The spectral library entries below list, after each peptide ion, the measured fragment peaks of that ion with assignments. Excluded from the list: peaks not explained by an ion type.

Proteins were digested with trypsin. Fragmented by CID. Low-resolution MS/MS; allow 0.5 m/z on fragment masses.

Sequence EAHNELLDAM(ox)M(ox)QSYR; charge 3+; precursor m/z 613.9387
(338.28 11.7) (y2 or b3), (459.68 7.6) (y7++), (497.21 10.2) (b9++), (535.27 6.0) (y4-H2O), (553.46 100.0) (y4)
(554.47 20.2) (y4 isotope), (571.16 23.8) (y14+++ or b10++), (694.35 7.9) (b6), (847.49 12.4) (y6), (918.35 8.2) (y7)
(975.48 15.5) (b9-H2O), (993.56 9.9) (b9), (1033.46 10.8) (y8)
How sure: 0.95